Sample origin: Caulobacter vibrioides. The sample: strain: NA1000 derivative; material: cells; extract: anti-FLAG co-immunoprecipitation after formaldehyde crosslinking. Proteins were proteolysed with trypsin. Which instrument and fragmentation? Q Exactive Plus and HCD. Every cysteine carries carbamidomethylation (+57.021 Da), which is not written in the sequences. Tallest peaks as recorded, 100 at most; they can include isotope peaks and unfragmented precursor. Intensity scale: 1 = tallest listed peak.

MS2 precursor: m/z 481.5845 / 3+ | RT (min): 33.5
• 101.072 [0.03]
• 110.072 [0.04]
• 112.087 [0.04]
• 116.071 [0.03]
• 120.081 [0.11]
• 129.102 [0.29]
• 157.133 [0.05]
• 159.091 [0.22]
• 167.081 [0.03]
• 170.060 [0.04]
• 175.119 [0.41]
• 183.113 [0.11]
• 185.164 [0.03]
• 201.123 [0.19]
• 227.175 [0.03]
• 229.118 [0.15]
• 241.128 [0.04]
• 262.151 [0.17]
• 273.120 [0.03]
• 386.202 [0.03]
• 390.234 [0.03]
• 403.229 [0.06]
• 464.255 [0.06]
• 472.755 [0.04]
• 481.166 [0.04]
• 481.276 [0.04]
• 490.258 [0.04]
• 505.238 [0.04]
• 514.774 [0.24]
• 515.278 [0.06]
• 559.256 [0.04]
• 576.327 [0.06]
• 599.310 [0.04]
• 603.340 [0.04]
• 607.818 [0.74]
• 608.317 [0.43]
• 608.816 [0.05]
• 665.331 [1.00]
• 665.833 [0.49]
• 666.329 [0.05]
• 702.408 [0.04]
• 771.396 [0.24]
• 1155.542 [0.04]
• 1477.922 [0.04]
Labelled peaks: 175.119 is y_1, 403.229 is y_3, 771.396 is y_7, 386.202 is y_7^2+, 464.255 is y_8^2+, 514.774 is y_9^2+, 607.818 is y_10^2+, 665.331 is y_11^2+, 229.118 is b_2, 273.120 is y_2-17, 599.310 is y_10-17^2+, 201.123 is a_2, 112.087 is imm R-17, 159.091 is imm W, 515.278 is y_9^2+ isotope, 608.317 is y_10^2+ isotope, 608.816 is y_10^2+ 2nd isotope, 665.833 is y_11^2+ isotope, 666.329 is y_11^2+ 2nd isotope
Best hit: IDWTRPAAEIDR
Confidence in the match: 99%
Not ruled out: n/a
Intensity explained: 75%
Protein match: Methionyl-tRNA formyltransferase (fmt, B8GYF1)
Organism: Caulobacter vibrioides
Observed mass: 1441.732 Da